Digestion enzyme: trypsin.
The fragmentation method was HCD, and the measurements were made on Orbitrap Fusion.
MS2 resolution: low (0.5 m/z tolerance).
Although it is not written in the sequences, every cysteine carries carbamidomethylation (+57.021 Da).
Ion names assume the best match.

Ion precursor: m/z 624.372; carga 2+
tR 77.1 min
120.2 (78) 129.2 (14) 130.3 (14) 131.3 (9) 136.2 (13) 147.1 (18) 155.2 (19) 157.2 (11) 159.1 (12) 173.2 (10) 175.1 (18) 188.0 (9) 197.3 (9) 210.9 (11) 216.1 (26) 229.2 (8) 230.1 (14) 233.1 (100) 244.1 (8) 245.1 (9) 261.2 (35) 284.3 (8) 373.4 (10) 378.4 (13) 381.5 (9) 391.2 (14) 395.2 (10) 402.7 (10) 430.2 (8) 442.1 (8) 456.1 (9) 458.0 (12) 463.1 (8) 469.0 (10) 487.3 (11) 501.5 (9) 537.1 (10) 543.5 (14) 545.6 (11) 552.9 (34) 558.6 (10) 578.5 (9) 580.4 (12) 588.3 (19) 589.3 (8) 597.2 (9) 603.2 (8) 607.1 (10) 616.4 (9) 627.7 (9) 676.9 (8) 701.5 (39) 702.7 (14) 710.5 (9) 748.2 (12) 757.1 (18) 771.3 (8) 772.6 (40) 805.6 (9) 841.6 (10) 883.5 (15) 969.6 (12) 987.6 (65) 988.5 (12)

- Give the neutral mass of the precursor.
  1246.729 Da, which is the difference m/z − 1.00728 multiplied by 2.

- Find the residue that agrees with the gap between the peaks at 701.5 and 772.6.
  Gap of 71.1 observed, consistent with residue mass 71.0 for alanine (A).

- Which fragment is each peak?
  147.1 [y1 +K], 487.3 [y4 +NIL], 588.3 [y5 +T], 701.5 [y6 +L], 772.6 [y7 +A], 987.6 [y9 +SQ], 261.2 [b2 +LF], 883.5 [y8-NH3], 233.1 [a2], 120.2 [immonium F], 589.3 [y5 13C]

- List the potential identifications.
  LFSQALTNILK, high, 99%

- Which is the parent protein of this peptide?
  histidine kinase (ntrY, A0A2N9AQD1), residues 638 to 648; the same sequence is also encoded elsewhere (other genes: 1).

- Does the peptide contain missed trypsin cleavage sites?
  Zero.

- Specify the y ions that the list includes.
  y1, y4, y5, y6, y7 and y9.